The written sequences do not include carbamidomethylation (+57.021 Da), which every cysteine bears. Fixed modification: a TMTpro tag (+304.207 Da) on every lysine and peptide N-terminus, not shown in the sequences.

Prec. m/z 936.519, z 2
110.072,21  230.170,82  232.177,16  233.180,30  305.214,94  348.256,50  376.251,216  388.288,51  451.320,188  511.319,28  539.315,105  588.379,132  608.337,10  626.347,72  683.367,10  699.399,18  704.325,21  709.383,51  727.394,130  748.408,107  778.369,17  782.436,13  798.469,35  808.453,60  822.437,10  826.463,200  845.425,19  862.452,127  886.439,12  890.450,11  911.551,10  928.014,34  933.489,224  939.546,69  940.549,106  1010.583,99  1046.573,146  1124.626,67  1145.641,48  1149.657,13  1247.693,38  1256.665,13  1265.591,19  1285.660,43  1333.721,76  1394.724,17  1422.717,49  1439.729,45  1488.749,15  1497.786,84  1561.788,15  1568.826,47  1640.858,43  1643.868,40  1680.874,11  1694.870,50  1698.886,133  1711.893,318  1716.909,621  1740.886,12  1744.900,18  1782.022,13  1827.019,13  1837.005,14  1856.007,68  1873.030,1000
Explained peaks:
| m/z | ion |
|---|---|
| 451.32 | y1 +K |
| 588.38 | y2 +H |
| 748.41 | y3 +C |
| 862.45 | y4 +N |
| 933.49 | y5 +A |
| 1046.57 | y6 +I |
| 1145.64 | y7 +V |
| 1333.72 | y9 +ST |
| 376.25 | b1 +A |
| 539.32 | b2 +Y |
| 626.35 | b3 +S |
| 727.39 | b4 +T |
| 826.46 | b5 +V |
| 939.55 | b6 +I |
| 1010.58 | b7 +A |
| 1124.63 | b8 +N |
| 845.43 | y4-NH3 |
| 608.34 | b3-H2O |
| 709.38 | b4-H2O |
| 808.45 | b5-H2O |
| 348.26 | a1 |
| 511.32 | a2 |
| 699.40 | a4 |
| 798.47 | a5 |
| 911.55 | a6 |
| 110.07 | immonium H |
| 305.21 | cleaved tag |
Peptide call: AYSTVIANCHK [99%]
Modifications: only the fixed ones
Molecular formula: C70[13C]14H136N18[15N]4O23S
Calculated mass: 1871.0220 Da
Matched intensity: 43%
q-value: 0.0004
Source protein: Titin (TTN, A0A9F5I8Y1)
Residues: 21291-21301
Organism: Python bivittatus
Observed mass: 1871.023 Da
Residues whose order the peaks leave open: none

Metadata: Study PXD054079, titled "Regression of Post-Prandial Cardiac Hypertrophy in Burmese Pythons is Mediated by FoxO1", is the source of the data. Species sampled: Python bivittatus. Sample details: material: heart ventricle tissue; mixed: pooled feeding timepoints (TMT multiplex). For digestion, trypsin was used. Spectra were acquired on Q Exactive HF-X. The peak lists were processed by MaxQuant, which moves fragments of known charge to their 1+ m/z.